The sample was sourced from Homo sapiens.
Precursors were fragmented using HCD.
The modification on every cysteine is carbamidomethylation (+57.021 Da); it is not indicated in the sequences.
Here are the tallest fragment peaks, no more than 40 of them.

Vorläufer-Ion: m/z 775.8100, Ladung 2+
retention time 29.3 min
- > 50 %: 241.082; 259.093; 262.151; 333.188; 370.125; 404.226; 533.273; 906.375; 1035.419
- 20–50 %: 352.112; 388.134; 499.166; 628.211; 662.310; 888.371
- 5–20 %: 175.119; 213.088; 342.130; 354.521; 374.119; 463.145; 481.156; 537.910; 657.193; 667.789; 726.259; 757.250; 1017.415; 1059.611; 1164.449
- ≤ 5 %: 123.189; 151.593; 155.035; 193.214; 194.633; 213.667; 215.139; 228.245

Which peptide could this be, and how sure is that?
QEEEEEDEEAASR, firm

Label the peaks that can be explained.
[(175.119, "y1"), (241.082, "b2-17"), (259.093, "int EE"), (262.151, "y2"), (333.188, "y3"), (370.125, "b3-17"), (374.119, "int EED"), (388.134, "int EEE"), (404.226, "y4"), (499.166, "b4-17"), (533.273, "y5"), (628.211, "b5-17"), (662.310, "y6"), (757.250, "b6-17"), (888.371, "y8-18"), (906.375, "y8"), (1017.415, "y9-18"), (1035.419, "y9"), (1164.449, "y10")]